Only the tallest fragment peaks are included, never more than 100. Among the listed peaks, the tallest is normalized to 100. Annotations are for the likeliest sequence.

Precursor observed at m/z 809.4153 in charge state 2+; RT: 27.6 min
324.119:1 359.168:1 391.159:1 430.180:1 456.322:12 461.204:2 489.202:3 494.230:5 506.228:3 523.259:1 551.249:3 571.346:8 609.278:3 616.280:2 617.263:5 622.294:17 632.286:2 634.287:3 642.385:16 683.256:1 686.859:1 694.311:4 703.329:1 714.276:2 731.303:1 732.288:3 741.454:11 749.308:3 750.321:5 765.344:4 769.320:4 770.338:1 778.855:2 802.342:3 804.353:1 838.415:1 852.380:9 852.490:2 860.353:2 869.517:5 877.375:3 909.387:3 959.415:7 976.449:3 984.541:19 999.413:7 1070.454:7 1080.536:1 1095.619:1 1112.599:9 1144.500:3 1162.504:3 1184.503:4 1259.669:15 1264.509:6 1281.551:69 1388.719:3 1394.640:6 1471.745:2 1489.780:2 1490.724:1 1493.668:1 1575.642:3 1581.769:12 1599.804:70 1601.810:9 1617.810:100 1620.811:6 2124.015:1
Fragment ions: 456.322 -> y4+, 571.346 -> y5+, 642.385 -> y6+, 741.454 -> y7+, 869.517 -> y8+, 984.541 -> y9+, 1112.599 -> y10+, 1259.669 -> y11+, 1388.719 -> y12+, 1489.780 -> y13+, 506.228 -> b4+, 634.287 -> b5+, 749.308 -> b6+, 877.375 -> b7+, 976.449 -> b8+, 1162.504 -> b10+, 852.490 -> y8-NH3+, 1471.745 -> y13-H2O+, 489.202 -> b4-NH3+, 616.280 -> b5-H2O+, 617.263 -> b5-NH3+, 731.303 -> b6-H2O+, 732.288 -> b6-NH3+, 860.353 -> b7-NH3+, 959.415 -> b8-NH3+, 1144.500 -> b10-H2O+
Best match: QTEFQDQVADPLVK
Probability: 0.99
Formula: C71H112N18O25 | Calculated mass: 1616.8046 Da | Bonds covered: 10 of 13 | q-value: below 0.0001 | Precursor neutral mass: 1616.816 Da | Order taken from the database: P11-K14

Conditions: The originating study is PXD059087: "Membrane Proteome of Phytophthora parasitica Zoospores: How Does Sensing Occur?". The sample was obtained from Phytophthora nicotianae. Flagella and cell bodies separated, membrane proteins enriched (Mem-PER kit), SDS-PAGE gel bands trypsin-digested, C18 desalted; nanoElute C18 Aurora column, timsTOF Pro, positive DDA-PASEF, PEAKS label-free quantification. Sample conditions: material: zoospore flagella membrane fraction; time: zoospore stage; medium: V8 liquid medium, then 2% water agar for 7 days, zoospores released in water; extract: membrane-enriched (Mem-PER), SDS-PAGE gel band in-gel tryptic digest. Enzymatic digestion was performed using trypsin. Analysis was carried out on timsTOF Pro.